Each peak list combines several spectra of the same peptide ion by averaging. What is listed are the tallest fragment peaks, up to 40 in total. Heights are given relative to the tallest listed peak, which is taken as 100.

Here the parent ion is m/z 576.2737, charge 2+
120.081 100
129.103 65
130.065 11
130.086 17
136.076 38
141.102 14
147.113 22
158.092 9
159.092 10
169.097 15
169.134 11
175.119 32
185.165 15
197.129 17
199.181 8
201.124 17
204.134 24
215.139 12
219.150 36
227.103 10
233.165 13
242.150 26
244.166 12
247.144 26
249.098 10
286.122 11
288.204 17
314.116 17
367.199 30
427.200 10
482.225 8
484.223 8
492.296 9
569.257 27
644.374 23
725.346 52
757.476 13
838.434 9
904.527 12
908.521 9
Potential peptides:
- C[Pyro-carbamidomethyl]AVIGVSDYGK (99%)
PTMs: cyclised carbamidomethylation on C1 | Matched intensity: 41% | Cleavages seen: 8 of 10 | Protein match: Fructoselysine 6-phosphate deglycase (frlB, P0AC00) | Position in protein: 94-104 | Stretches of unproven order: C1-V3
Assignments: y1-H2O at 129.10; y7 at 725.35; Imm-Y at 136.08; y3 at 367.20; y5 at 569.26; y2 at 204.13; y1 at 147.11; y1-NH3 at 130.09; b3 at 314.12; a3 at 286.12; b4 at 427.20; y8 at 838.43; b5 at 484.22; y4 at 482.23

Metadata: Sample from Escherichia coli. Spectra were acquired by HCD fragmentation.